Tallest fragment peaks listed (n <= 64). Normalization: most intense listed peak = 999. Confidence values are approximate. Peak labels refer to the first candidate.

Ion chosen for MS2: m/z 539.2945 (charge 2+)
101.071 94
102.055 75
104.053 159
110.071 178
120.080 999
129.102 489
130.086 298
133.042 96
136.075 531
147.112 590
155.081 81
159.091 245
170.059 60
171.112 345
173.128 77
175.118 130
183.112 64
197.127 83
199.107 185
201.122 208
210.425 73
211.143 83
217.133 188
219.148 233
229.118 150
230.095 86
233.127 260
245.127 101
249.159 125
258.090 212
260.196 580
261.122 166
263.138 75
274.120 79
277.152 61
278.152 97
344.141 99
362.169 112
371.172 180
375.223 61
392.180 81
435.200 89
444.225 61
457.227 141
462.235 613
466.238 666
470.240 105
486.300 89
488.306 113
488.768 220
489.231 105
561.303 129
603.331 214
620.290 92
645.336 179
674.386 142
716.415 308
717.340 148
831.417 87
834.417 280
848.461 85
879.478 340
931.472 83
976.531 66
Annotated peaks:
* 147.112 = y1
* 260.196 = y2
* 136.075 = immonium Y
* 129.102 = y1-H2O
* 171.112 = a2
* 879.478 = y7
* 716.415 = y6
* 130.086 = y1-NH3
* 488.768 = y8++
* 603.331 = y5
* 199.107 = b2
* 717.340 = PYLDLD internal
* 457.227 = LDLD internal
* 488.306 = y4
* 362.169 = b3
* 489.231 = PYLD internal
* 344.141 = DLD internal
* 931.472 = b8
* 392.180 = YLD internal
* 976.531 = y8
* 375.223 = y3
Leading candidate: TPYLDLDIK (0.99)
Chemical formula: C50H80N10O16
Precursor mass error: -0.9 ppm
Intensity explained: 41%
Cleavages seen: 8 of 8
Source protein: Isocitrate dehydrogenase [NADP] (LOC116303639, A0A6P8IQ88)
Protein positions: 70-78
Measured neutral mass: 1076.574 Da
Cleavage: one end was not made by the enzyme
Residues the ladder does not order: none

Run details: Species: Actinia fragacea. Proteins were cut into peptides with trypsin. Instrument = Q Exactive HF; fragmentation = HCD.